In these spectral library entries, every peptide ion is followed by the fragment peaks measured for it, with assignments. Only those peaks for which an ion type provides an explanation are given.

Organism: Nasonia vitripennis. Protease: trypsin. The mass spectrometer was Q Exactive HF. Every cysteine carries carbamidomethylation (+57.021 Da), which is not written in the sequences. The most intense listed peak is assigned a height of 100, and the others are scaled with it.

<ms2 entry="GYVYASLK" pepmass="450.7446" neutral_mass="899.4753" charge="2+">
<mass>72.081 84.081 86.097 129.102 130.086 136.075 147.112 193.097 201.123 207.112 221.092 235.106 235.143 242.187 260.197 263.138 304.127 320.158 322.139 334.175 340.703 347.227 400.255 418.264 421.210 536.250 581.327 680.397</mass>
<ab>47.4 10.6 63.0 22.9 4.8 48.3 18.4 100.0 1.6 1.5 33.5 1.7 10.9 1.3 8.2 6.4 5.2 4.7 5.5 1.9 1.3 15.8 1.4 15.5 1.7 1.2 41.7 24.5</ab>
<ion>"V immonium" "K-NH3 immonium" "L/I immonium" "y1-H2O" "y1-NH3" "Y immonium" "y1" "a2" "y4-NH3 2+" "int YA-CO" "b2" "int YA" "int YV-CO" "y2-H2O" "y2" "int YV" "int YAS-H2O" "b3" "int YAS" "int VYA" "y6 2+" "y3" "y4-H2O" "y4" "int VYAS" "b5-H2O" "y5" "y6"</ion>
</ms2>
Probability correct: 0.99

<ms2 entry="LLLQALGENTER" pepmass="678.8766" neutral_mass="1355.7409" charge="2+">
<mass>101.071 102.055 175.118 199.180 227.175 242.149 304.161 313.186 340.259 355.233 426.272 500.244 519.250 539.353 648.293 705.313 818.398 889.434 999.489 1000.470 1017.492 1130.576</mass>
<ab>17.7 11.9 45.7 83.3 100.0 38.9 17.5 28.2 10.2 10.5 15.4 18.5 13.0 12.6 13.4 94.5 63.8 99.6 12.2 21.2 55.4 37.4</ab>
<ion>"Q immonium" "E immonium" "y1" "a2" "b2" "int ALG" "y2" "int LQA" "b3" "int LLQ" "int LLQA" "y9-H2O 2+" "y4" "b5" "y5" "y6" "y7" "y8" "y9-H2O" "y9-NH3" "y9" "y10"</ion>
</ms2>
Probability correct: 0.99

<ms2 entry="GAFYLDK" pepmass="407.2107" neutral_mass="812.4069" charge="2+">
<mass>84.081 86.097 101.071 120.081 129.102 130.086 136.076 147.112 244.129 262.139 276.134 283.144 311.137 375.223</mass>
<ab>5.8 19.1 5.3 22.7 10.4 6.7 100.0 15.7 1.7 15.9 9.4 28.3 3.1 12.7</ab>
<ion>"K-NH3 immonium" "L/I immonium" "a2" "F immonium" "y1-H2O" "y1-NH3" "Y immonium" "y1" "y2-H2O" "y2" "b3" "int FY-CO" "int FY" "y3"</ion>
</ms2>
Probability correct: 0.95

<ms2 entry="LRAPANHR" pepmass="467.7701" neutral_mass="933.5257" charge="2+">
<mass>70.066 86.097 110.072 112.087 158.092 169.096 175.119 253.166 270.191 297.659 312.177 313.236 324.204 333.177 341.228 380.714 402.716 411.228 458.768 459.258 594.309 623.366 665.349 732.425 760.422</mass>
<ab>8.5 13.1 14.9 3.7 8.0 2.6 100.0 50.6 16.9 8.2 3.0 2.9 4.2 4.2 4.3 8.6 2.7 4.6 16.8 75.1 32.6 16.6 40.8 19.9 26.1</ab>
<ion>"P immonium" "L/I immonium" "H immonium" "R-NH3 immonium" "y1-NH3" "int AP" "y1" "b2-NH3" "b2" "y5 2+" "y2" "a3" "b3-NH3" "y6 2+" "b3" "b7 2+" "y7-NH3 2+" "y7 2+" "prec-H2O 2+" "prec-NH3 2+" "y5" "b6" "y6" "a7" "b7"</ion>
</ms2>
Probability correct: 0.99

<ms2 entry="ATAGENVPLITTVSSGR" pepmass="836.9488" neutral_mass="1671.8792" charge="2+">
<mass>155.081 173.091 175.119 226.118 258.108 301.114 301.150 406.201 515.795 527.211 544.239 615.308 625.287 626.279 643.303 707.368 933.532 1030.586 1129.649 1243.706</mass>
<ab>5.6 4.9 10.6 4.2 2.5 2.4 1.9 5.7 1.8 4.6 2.0 2.0 6.8 4.3 8.1 12.1 2.0 100.0 5.2 9.3</ab>
<ion>"b2-H2O" "b2" "y1" "b3-H2O" "int AGE" "int GEN" "b4" "y4" "y10 2+" "b6-NH3" "b6" "a7" "b7-H2O" "b7-NH3" "b7" "y7" "y9" "y10" "y11" "y12"</ion>
</ms2>
Probability correct: 0.99

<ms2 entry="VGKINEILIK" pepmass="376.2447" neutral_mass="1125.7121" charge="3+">
<mass>84.045 84.081 86.097 87.056 102.055 129.102 130.086 147.113 187.144 260.197 299.206 357.175 373.279 470.260 505.813 514.329 615.401 641.358 729.450 842.533</mass>
<ab>3.9 21.6 100.0 3.9 4.1 58.5 13.3 38.4 3.6 11.3 4.1 4.2 8.0 4.7 4.4 19.4 3.1 3.8 9.7 14.1</ab>
<ion>"E-H2O immonium" "K-NH3 immonium" "L/I immonium" "N immonium" "E immonium" "a2" "y1-NH3" "y1" "y3 2+" "y2" "y5-H2O 2+" "int INE" "y3" "int INEI" "y9-NH3 2+" "y9 2+" "y5" "b6" "y6" "y7"</ion>
</ms2>
Probability correct: 0.99